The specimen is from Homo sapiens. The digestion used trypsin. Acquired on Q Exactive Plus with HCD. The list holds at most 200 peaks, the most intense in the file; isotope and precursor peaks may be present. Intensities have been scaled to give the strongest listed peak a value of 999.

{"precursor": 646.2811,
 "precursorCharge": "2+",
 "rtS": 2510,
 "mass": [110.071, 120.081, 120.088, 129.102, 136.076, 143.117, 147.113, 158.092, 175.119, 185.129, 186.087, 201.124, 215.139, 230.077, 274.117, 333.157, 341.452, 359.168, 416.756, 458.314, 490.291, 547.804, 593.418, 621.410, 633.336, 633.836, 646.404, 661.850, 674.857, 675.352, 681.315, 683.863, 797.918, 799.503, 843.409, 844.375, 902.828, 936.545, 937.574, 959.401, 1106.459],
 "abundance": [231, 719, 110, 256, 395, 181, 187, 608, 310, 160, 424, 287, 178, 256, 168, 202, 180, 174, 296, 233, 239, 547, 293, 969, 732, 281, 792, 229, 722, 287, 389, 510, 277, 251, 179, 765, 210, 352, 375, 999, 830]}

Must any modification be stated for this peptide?
No.

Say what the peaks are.
120.08,imm. F
136.08,imm. Y
158.09,a2
175.12,y1
186.09,b2
333.16,b3
681.32,y5
844.38,y6
959.40,y7
1106.46,y8

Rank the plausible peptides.
NAFDYFNNMR, confident

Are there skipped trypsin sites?
None were missed.

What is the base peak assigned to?
m/z 959.401 represents y7, namely the last 7 residues (DYFNNMR), charge 1+.